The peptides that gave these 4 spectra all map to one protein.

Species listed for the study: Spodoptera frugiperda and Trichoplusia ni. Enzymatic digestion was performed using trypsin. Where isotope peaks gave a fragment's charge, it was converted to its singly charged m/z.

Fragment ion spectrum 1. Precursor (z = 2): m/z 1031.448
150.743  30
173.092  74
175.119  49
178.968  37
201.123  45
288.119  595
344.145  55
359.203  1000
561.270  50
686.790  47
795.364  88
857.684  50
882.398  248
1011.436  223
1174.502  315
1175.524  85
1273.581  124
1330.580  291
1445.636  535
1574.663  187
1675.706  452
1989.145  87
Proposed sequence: TADVTEDGVYESSFSDPSR (0.99)
Fragment matches: {"y3": 359.203, "b3": 288.119, "y13": 1445.636, "y15": 1675.706, "y10": 1174.502, "y12": 1330.580, "y8": 882.398, "y9": 1011.436, "y14": 1574.663, "y11": 1273.581, "y7": 795.364, "b2": 173.092, "y5": 561.270, "y1": 175.119, "internal VT": 201.123}

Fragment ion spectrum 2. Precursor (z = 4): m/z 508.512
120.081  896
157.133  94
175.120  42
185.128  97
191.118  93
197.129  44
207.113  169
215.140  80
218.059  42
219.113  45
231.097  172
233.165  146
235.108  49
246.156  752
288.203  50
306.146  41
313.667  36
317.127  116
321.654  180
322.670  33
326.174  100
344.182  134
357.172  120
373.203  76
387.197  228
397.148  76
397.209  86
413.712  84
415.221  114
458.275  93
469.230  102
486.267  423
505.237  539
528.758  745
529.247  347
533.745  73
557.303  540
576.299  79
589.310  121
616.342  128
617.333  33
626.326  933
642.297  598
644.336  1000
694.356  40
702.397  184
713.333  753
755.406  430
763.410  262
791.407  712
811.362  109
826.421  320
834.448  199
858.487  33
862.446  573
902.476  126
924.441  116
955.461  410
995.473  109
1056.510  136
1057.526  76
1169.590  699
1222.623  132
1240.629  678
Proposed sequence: RETVASFALTEIAHGSDAR (0.99)
Fragment matches: {"b6": 644.336, "b6-H2O": 626.326, "F immonium": 120.081, "y7": 713.333, "y2": 246.156, "y10++": 528.758, "b7": 791.407, "y11": 1169.590, "y12": 1240.629, "y6": 642.297, "b8": 862.446, "b5": 557.303, "y5": 505.237, "b4": 486.267, "y9": 955.461, "y8": 826.421, "a7": 763.410, "b3": 387.197, "a8": 834.448, "y6++": 321.654, "internal ET": 231.097, "internal SF-CO": 207.113, "y10": 1056.510, "internal LTE": 344.182, "y12-H2O": 1222.623, "a6": 616.342, "y7++": 357.172, "internal ALTE": 415.221, "y9-H2O++": 469.230, "internal LTE-H2O": 326.174, "internal AL": 185.128, "internal AL-CO": 157.133, "a4": 458.275, "internal FA-CO": 191.118, "y8++": 413.712, "internal LT": 215.140, "y11-H2O++": 576.299, "internal HGSD": 397.148, "internal SF": 235.108, "internal FA": 219.113, "internal LT-H2O": 197.129, "y1": 175.120, "internal ASF": 306.146, "y13++": 694.356, "b6-H2O++": 313.667, "b6++": 322.670}

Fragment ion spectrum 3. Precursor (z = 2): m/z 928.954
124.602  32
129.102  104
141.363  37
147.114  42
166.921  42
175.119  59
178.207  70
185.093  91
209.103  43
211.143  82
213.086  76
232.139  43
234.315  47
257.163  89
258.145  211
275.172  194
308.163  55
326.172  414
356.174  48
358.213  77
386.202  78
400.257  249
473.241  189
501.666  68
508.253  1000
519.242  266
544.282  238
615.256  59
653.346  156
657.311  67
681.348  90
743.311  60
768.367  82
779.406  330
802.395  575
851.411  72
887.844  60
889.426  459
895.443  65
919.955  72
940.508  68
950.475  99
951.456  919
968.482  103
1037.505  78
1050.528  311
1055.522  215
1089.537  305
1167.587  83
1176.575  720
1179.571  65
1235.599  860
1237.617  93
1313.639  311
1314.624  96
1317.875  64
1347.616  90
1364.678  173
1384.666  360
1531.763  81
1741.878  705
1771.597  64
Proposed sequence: DPLFAHSTVSPSVDEQK (0.99)
Fragment matches: {"y11": 1176.575, "y16": 1741.878, "y7": 802.395, "y8": 889.426, "b3": 326.172, "y13": 1384.666, "y12": 1313.639, "y10": 1089.537, "y4": 519.242, "b5": 544.282, "b10": 1055.522, "y2-NH3": 258.145, "y2": 275.172, "b4": 473.241, "a6": 653.346, "y1-H2O": 129.102, "b9": 968.482, "b9-H2O": 950.475, "a2": 185.093, "b6": 681.348, "y2-H2O": 257.163, "b7": 768.367, "internal PL": 211.143, "y14": 1531.763, "y3-H2O": 386.202, "b10-H2O": 1037.505, "internal PLF": 358.213, "b2": 213.086, "b8-H2O": 851.411, "precursor-H2O++": 919.955, "y12++": 657.311, "b3-H2O": 308.163, "internal FAH": 356.174, "internal AH": 209.103, "y1": 147.114}

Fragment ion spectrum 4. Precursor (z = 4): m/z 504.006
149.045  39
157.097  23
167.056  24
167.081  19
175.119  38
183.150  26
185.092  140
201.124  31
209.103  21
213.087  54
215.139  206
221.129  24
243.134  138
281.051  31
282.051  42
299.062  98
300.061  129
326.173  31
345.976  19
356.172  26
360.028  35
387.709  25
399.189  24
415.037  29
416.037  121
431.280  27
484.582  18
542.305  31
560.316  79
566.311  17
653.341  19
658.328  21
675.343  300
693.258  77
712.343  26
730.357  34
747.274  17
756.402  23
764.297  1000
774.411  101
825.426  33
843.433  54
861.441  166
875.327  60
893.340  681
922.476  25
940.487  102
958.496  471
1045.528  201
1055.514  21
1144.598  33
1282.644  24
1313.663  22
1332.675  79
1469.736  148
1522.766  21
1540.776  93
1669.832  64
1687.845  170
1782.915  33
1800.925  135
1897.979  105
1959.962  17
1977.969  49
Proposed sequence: DPLFAHSTVSPSVDEQKR (0.99)
Fragment matches: {"y8": 958.496, "y5": 675.343, "y9": 1045.528, "y15": 1687.845, "y7": 861.441, "y13": 1469.736, "a2": 185.092, "y16": 1800.925, "y17": 1897.979, "y8-H2O": 940.487, "y6": 774.411, "y14": 1540.776, "y12": 1332.675, "y4": 560.316, "y15-H2O": 1669.832, "b2": 213.087, "y7-H2O": 843.433, "y1": 175.119, "y16-H2O": 1782.915, "y10": 1144.598, "internal TV": 201.124, "y4-H2O": 542.305, "b3": 326.173, "internal FAH": 356.172, "y6++": 387.709, "internal PSVD": 399.189, "y6-H2O": 756.402, "b10": 1055.514, "y14-H2O": 1522.766, "internal AH": 209.103, "internal PLFAHS": 653.341, "internal PLFAH": 566.311}

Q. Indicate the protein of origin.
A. Acyl-coenzyme A oxidase (LOC113508797, A0A7E5X5H0, Trichoplusia ni).

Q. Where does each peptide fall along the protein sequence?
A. DPLFAHSTVSPSVDEQK (54-70), DPLFAHSTVSPSVDEQKR (54-71), RETVASFALTEIAHGSDAR (150-168), TADVTEDGVYESSFSDPSR (277-295).

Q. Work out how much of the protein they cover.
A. The peptides cover 56 of the 689 residues, i.e. 8%.